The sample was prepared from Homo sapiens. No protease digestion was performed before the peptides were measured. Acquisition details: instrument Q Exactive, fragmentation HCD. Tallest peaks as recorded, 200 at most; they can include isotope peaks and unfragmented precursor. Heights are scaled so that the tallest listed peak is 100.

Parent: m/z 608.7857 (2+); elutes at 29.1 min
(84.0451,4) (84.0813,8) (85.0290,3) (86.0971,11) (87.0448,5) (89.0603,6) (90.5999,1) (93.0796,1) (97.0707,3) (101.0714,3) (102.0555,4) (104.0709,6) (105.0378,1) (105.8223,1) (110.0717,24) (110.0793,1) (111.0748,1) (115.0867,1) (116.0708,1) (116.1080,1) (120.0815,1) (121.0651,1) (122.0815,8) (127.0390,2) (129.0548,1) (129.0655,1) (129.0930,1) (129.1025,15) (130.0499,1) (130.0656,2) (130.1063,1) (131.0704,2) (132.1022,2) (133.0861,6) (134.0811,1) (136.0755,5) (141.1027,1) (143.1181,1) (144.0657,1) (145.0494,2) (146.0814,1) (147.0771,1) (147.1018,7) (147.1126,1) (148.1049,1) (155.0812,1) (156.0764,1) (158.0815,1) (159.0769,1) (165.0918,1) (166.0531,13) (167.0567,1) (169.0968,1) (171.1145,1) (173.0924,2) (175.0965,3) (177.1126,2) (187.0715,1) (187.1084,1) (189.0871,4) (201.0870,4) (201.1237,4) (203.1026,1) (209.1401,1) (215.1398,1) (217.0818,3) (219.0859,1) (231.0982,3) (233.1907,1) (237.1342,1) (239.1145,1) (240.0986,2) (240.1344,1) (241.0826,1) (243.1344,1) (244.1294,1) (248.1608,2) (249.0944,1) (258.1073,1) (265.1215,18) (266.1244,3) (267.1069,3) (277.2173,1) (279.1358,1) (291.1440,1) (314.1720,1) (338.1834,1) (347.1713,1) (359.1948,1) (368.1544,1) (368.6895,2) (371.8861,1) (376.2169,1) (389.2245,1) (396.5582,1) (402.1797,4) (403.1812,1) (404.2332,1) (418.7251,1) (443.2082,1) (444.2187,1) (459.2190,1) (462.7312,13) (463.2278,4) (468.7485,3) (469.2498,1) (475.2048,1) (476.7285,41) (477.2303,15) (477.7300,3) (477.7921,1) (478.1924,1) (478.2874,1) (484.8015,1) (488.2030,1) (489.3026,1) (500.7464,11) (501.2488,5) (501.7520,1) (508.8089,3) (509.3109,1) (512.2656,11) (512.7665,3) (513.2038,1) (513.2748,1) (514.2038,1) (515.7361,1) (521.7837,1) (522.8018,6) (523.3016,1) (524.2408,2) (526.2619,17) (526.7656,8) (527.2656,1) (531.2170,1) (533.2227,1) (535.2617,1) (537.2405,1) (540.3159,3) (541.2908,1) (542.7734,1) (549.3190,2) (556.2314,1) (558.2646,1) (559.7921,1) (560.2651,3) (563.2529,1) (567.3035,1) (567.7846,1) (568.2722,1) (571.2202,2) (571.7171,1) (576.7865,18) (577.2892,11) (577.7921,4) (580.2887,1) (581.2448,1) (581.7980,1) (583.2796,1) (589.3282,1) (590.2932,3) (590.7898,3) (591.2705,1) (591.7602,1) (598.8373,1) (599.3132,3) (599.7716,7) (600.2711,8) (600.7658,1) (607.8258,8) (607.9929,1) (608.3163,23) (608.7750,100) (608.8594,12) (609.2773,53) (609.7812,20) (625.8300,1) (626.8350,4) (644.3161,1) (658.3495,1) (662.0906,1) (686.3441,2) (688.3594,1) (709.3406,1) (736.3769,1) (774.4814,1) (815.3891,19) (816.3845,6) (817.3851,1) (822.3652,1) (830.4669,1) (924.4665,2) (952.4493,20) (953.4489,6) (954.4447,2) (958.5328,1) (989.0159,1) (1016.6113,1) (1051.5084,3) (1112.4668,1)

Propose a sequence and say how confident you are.
SEAREIEHVM(ox)
Certainty: 99%
Not ruled out: n/a

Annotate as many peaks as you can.
84.0451: immonium E-H2O; 86.0971: immonium L/I; 102.0555: immonium E; 110.0717: immonium H; 111.0748: immonium H isotope; 166.0531: y1+; 167.0567: y1+ isotope; 173.0924: internal EA-CO; 189.0871: a2+; 201.0870: internal EA; 201.1237: y2-CH4SO+; 209.1401: internal HV-CO; 215.1398: internal EI-CO; 217.0818: b2+; 237.1342: internal HV; 239.1145: internal EH-CO; 243.1344: internal EI; 265.1215: y2+; 266.1244: y2+ isotope; 267.1069: internal EH; 338.1834: y3-CH4SO+; 402.1797: y3+; 403.1812: y3+ isotope; 444.2187: b4+; 468.7485: y8-CH4SO++; 469.2498: y8-CH4SO++ isotope; 476.7285: b8++; 477.2303: b8++ isotope; 477.7300: b8++ 2nd isotope; 500.7464: y8++; 501.2488: y8++ isotope; 501.7520: y8++ 2nd isotope; 526.2619: b9++; 526.7656: b9++ isotope; 527.2656: b9++ 2nd isotope; 531.2170: y4+; 556.2314: b5-NH3+; 576.7865: p-CH4SO++; 577.2892: p-CH4SO++ isotope; 577.7921: p-CH4SO++ 2nd isotope; 600.2711: p-NH3++; 658.3495: a6+; 686.3441: b6+; 815.3891: b7+; 952.4493: b8+; 953.4489: b8+ isotope; 954.4447: b8+ 2nd isotope; 1051.5084: b9+

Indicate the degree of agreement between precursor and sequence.
Taking 608.7850 as the calculated m/z, the error equals +1.2 ppm.

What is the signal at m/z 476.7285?
It is b8++ at m/z 476.7285: the first 8 residues (SEAREIEH), charge 2+.